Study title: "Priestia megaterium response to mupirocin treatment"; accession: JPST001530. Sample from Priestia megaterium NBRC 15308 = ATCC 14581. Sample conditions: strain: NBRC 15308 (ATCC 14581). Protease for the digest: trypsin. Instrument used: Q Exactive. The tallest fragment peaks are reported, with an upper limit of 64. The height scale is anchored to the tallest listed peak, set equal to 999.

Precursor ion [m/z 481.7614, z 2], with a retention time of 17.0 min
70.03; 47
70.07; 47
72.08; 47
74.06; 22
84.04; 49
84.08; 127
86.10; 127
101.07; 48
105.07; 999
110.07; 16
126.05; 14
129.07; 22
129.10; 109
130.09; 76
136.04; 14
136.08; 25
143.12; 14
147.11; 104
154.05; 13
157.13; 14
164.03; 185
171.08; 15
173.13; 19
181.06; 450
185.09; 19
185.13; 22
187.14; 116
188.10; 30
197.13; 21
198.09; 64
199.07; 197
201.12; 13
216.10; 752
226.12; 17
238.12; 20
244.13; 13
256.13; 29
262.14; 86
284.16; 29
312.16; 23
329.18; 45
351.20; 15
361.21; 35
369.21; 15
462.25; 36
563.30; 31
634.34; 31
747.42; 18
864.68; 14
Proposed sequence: SQLATTVDK
Match probability: 99%
Mods: none
Formula: C40H71N11O16
Matched intensity: 48%
Bonds covered: 7 of 8
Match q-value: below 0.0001
Source protein: Zinc-ribbon domain-containing protein (BG04_3385, A0A0B6AJZ5)
Measured neutral mass: 961.508 Da
Explained peaks: y1 at 147.11; y2 at 262.14; y3 at 361.21; y4 at 462.25; y5 at 563.30; y6 at 634.34; y7 at 747.42; b2 at 216.10; b3 at 329.18; y1-H2O at 129.10; y1-NH3 at 130.09; y2-H2O at 244.13; b2-H2O at 198.09; b2-NH3 at 199.07; b3-NH3 at 312.16; a2 at 188.10; imm(V) at 72.08; imm(T) at 74.06; imm(Q-NH3) at 84.04; imm(K-NH3) at 84.08; imm(L/I) at 86.10; imm(Q) at 101.07